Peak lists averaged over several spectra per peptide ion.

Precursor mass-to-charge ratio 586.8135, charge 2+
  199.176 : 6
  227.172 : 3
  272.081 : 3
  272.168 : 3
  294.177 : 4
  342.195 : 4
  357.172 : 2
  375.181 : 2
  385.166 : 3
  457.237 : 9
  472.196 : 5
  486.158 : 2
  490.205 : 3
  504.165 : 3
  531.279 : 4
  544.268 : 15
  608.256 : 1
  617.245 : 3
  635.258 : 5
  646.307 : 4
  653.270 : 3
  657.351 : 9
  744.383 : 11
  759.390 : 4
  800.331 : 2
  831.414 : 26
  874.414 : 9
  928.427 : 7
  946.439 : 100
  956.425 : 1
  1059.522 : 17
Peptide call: LIDSSLSYFK
Est. probability: 0.99
PTMs: none
Elemental formula: C55H85N11O17
Residues the ladder does not order: F9-K10
Assignments:
a2	199.18
b2	227.17
y2	294.18
b3	342.20
int(SSLS)	375.18
y3	457.24
y4	544.27
y5	657.35
y6	744.38
y7	831.41
y8-H2O	928.43
y8	946.44
y9	1059.52

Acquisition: The sample derives from Zea mays. Spectra were acquired by CID fragmentation.